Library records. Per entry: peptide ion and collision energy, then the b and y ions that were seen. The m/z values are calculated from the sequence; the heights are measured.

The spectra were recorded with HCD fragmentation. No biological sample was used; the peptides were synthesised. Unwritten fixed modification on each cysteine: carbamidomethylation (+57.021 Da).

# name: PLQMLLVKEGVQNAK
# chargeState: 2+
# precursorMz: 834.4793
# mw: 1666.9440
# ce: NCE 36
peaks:
147.113 | 0.320 (y1)
211.144 | 0.300 (b2)
218.150 | 0.110 (y2)
332.193 | 0.130 (y3)
339.203 | 1.000 (b3)
373.196 | 0.170 (y7++)
460.251 | 0.120 (y4)
470.243 | 0.330 (b4)
555.323 | 0.100 (b10++)
559.320 | 0.030 (y5)
583.327 | 0.250 (b5)
616.341 | 0.250 (y6)
696.411 | 0.160 (b6)
745.384 | 0.270 (y7)
873.479 | 0.400 (y8)
972.547 | 0.310 (y9)
1085.631 | 0.240 (y10)
1198.715 | 0.130 (y11)
1329.756 | 0.110 (y12)
$$$$

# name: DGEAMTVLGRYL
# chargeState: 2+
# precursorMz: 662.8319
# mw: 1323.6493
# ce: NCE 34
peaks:
132.102 | 0.210 (y1)
173.056 | 0.230 (b2)
295.165 | 0.070 (y2)
302.098 | 0.680 (b3)
373.135 | 0.380 (b4)
451.266 | 0.060 (y3)
504.176 | 0.060 (b5)
508.288 | 0.720 (y4)
605.224 | 0.050 (b6)
621.372 | 0.860 (y5)
720.440 | 0.460 (y6)
821.488 | 1.000 (y7)
952.528 | 0.480 (y8)
1023.566 | 0.330 (y9)
1030.499 | 0.050 (b10)
$$$$

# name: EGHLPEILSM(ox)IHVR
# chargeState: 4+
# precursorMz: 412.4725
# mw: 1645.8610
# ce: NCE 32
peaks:
175.119 | 0.355 (y1)
206.127 | 0.105 (y3++)
262.669 | 0.066 (y4++)
267.637 | 0.026 (b5++)
274.187 | 0.329 (y2)
324.130 | 0.487 (b3)
336.187 | 0.237 (y5++)
379.703 | 1.000 (y6++)
411.246 | 0.855 (y3)
436.245 | 0.513 (y7++)
437.214 | 0.382 (b4)
492.787 | 0.013 (y8++)
524.330 | 0.776 (y4)
663.310 | 0.303 (b6)
671.366 | 0.224 (y5)
758.398 | 0.579 (y6)
776.394 | 0.066 (b7)
871.482 | 0.092 (y7)
$$$$

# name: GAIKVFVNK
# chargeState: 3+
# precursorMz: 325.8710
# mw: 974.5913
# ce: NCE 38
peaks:
129.066 | 0.240 (b2)
147.113 | 0.360 (y1)
261.156 | 1.000 (y2)
360.224 | 0.290 (y3)
469.313 | 0.090 (b5)
507.293 | 0.210 (y4)
606.361 | 0.190 (y5)
734.456 | 0.050 (y6)
$$$$

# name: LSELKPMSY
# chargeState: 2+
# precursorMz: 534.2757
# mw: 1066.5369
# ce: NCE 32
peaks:
182.081 | 1.000 (y1)
201.123 | 0.360 (b2)
269.113 | 0.350 (y2)
313.154 | 0.020 (y5++)
330.166 | 0.240 (b3)
400.154 | 0.030 (y3)
434.218 | 0.020 (y7++)
443.250 | 0.050 (b4)
497.206 | 0.810 (y4)
571.345 | 0.020 (b5)
625.301 | 0.360 (y5)
738.385 | 0.270 (y6)
867.428 | 0.290 (y7)
886.470 | 0.180 (b8)
954.460 | 0.450 (y8)
$$$$

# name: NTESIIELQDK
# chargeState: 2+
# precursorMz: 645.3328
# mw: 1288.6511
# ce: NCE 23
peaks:
147.113 | 0.100 (y1)
216.098 | 1.000 (b2)
262.140 | 0.100 (y2)
345.140 | 0.190 (b3)
390.198 | 0.090 (y3)
432.173 | 0.250 (b4)
503.282 | 0.110 (y4)
537.787 | 0.060 (y9++)
545.257 | 0.200 (b5)
588.311 | 0.040 (y10++)
632.325 | 0.270 (y5)
658.341 | 0.060 (b6)
745.409 | 0.540 (y6)
787.383 | 0.040 (b7)
858.493 | 0.190 (y7)
900.467 | 0.030 (b8)
945.525 | 0.410 (y8)
1074.568 | 0.390 (y9)
$$$$

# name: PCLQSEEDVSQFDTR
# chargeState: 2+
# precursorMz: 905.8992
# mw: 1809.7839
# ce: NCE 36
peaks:
175.119 | 0.100 (y1)
258.091 | 1.000 (b2)
276.167 | 0.990 (y2)
371.175 | 0.310 (b3)
391.194 | 0.060 (y3)
499.233 | 0.110 (b4)
538.262 | 0.070 (y4)
586.265 | 0.030 (b5)
666.321 | 0.050 (y5)
753.353 | 0.230 (y6)
844.351 | 0.010 (b7)
852.421 | 0.350 (y7)
959.378 | 0.030 (b8)
967.448 | 0.180 (y8)
1096.491 | 0.190 (y9)
1225.533 | 0.140 (y10)
1312.565 | 0.370 (y11)
1440.624 | 0.100 (y12)
1553.708 | 0.110 (y13)
$$$$